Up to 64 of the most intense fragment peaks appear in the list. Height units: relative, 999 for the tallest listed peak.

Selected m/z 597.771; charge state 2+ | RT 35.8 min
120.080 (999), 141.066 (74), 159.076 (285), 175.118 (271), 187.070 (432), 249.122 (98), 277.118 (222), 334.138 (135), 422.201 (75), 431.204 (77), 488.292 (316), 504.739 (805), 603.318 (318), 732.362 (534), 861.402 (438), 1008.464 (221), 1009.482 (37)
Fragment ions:
- 175.12: y1
- 488.29: y4
- 603.32: y5
- 732.36: y6
- 861.40: y7
- 431.20: y7++
- 1008.46: y8
- 504.74: y8++
- 187.07: b2
- 334.14: b3
- 422.20: y7-H2O++
- 159.08: a2
- 249.12: internal-EF-CO
- 277.12: internal-EF
- 120.08: immonium F
First choice: GEFEEDGQKR (confidence 0.99)
Mods: none
Formula: C49H75N15O20
Matched intensity: 98%
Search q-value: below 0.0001
Species: Pseudomonas putida
Order not fixed by the main ion series: G1-E2, G7-K9

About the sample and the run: The sample is from Pseudomonas putida KT2440. Sample conditions: strain: PaW85 (KT2440 isogenic); material: whole cells; genotype: rluA deletion; medium: M9 glucose + casamino acids; time: mid-log phase. Peptides were generated by digestion with trypsin. Analysis was carried out on LTQ Orbitrap XL.